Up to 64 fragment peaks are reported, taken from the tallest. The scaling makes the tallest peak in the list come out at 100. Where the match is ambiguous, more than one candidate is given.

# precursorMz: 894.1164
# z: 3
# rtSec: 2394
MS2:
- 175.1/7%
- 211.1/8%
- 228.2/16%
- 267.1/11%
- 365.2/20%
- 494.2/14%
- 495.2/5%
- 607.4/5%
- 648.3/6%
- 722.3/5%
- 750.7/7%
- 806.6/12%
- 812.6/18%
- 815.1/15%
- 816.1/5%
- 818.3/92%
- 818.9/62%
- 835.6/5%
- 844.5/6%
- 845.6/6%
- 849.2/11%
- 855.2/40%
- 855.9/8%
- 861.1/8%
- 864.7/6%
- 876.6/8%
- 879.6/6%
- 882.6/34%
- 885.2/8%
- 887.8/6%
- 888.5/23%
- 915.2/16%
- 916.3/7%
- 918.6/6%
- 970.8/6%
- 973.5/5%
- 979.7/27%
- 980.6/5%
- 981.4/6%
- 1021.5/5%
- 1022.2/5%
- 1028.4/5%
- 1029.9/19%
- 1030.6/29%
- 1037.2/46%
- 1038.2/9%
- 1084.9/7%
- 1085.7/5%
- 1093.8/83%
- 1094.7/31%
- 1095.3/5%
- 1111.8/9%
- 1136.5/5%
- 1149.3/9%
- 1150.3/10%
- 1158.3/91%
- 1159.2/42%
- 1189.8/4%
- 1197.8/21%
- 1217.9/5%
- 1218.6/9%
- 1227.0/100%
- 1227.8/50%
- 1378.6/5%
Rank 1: VQHELDEAEERADIAESQVNKLR picked at isotope +1
Certainty: 90%
Elemental formula: C111H183N35O42 | Calculated mass: 2678.3260 Da | Explained intensity: 51% | Order taken from the database: R11-A15, S17-L22
Marked peaks:
ion	m/z
y1+	175.1
b2-NH3+	211.1
b2+	228.2
b3+	365.2
b4+	494.2
b4+ iso1	495.2
b5+	607.4
b6+	722.3
y13++	750.7
y14++	815.1
b14++ or y21+++	818.3
y7+	844.5
y22+++	861.1
y15++	879.6
y16++	915.2
b16++	918.6
y8+	973.5
y17++	979.7
y18++	1037.2
y19++	1093.8
y20-H2O++	1149.3
y20++	1158.3
y21++	1227.0

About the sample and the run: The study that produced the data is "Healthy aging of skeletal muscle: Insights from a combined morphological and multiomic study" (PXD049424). Sample from Homo sapiens. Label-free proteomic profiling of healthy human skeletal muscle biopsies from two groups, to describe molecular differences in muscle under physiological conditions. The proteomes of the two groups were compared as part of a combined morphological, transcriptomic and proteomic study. Sample details: material: skeletal muscle biopsy; clinical group: healthy (no neuromuscular disorder); extract: whole tissue protein lysate, tryptic digest. Digestion: trypsin. Instrument used: Orbitrap Fusion Lumos. Fragmentation used: HCD. Low-resolution MS/MS; allow 0.5 m/z on fragment masses.